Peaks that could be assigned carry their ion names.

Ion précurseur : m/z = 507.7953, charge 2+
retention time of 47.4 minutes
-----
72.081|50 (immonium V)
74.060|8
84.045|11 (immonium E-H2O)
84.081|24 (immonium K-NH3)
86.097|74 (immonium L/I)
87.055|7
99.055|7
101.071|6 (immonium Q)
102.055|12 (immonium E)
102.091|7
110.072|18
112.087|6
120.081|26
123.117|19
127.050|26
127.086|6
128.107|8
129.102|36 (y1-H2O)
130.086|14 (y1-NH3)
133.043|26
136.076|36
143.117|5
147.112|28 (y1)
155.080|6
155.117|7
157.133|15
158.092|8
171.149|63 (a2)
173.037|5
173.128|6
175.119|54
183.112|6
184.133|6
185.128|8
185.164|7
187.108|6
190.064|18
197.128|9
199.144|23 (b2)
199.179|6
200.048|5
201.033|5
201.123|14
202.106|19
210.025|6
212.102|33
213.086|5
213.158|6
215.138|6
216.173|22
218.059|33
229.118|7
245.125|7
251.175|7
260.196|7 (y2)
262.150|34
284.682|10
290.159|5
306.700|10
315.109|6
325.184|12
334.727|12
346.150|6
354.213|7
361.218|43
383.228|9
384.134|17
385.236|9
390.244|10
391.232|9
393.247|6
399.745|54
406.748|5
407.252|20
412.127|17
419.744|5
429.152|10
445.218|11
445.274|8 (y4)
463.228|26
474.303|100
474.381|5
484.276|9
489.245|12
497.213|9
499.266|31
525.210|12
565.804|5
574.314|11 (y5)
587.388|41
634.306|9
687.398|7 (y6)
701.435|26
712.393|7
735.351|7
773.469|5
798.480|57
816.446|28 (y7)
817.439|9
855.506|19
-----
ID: VVELEGQLK
How sure: confident, 99%
Modifications: none | Chemical formula: C45H79N11O15 | Monoisotopic mass: 1013.5757 Da | Precursor error: +0.3 ppm | Backbone bonds with an ion: 6 of 8 | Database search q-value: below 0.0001 | Organism: Mus musculus | Order taken from the database: G6-Q7
Probably co-isolated: C(+57.02)GPNILVSR (2+, m/z 508.27): y1 175.119, b2 218.059, y2 262.150, b3 315.109, y3 361.218, b4 429.152, y4 474.303, y5 587.388, y7 798.480, y8 855.506

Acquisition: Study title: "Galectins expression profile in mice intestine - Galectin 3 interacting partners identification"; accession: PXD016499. The analysed material came from Mus musculus. The digesting enzyme was trypsin. Fragmentation | HCD.